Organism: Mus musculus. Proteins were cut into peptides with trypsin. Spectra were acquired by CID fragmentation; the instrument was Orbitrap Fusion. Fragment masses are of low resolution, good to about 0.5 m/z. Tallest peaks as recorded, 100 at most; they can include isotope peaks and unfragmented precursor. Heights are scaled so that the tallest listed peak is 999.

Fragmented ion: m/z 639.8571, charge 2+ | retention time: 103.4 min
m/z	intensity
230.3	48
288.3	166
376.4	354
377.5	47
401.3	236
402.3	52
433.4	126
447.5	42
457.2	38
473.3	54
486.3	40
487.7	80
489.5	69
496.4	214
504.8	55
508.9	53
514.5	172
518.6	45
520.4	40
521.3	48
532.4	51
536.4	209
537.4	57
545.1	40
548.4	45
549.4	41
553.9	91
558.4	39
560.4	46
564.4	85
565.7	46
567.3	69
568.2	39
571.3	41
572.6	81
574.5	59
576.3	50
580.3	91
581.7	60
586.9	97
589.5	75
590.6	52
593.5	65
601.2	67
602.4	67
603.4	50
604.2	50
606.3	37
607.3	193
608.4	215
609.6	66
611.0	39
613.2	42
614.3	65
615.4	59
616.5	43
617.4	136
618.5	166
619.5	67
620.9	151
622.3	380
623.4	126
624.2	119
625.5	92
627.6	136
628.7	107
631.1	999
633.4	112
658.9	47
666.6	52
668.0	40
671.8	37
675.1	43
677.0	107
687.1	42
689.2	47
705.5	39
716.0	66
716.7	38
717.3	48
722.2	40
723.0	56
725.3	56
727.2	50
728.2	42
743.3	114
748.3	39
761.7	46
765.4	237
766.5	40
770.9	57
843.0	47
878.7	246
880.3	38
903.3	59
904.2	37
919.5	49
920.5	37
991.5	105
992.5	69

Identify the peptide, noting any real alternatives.
TWLLQTC[Carbamidomethyl]K[TMT6plex]
Conf.: very strong

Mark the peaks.
288.3: b2
376.4: y1
377.5: y1 iso1
401.3: b3
402.3: b3 iso1
496.4: b4-H2O or y6²⁺
514.5: b4
536.4: y2
537.4: y2 iso1
625.5: b5-NH3
631.1: prec-H2O²⁺
743.3: b6
765.4: y4
766.5: y4 iso1
878.7: y5
991.5: y6
992.5: y6 iso1

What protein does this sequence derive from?
Frizzled-7 (Fzd7, Q61090), residues 500 to 507.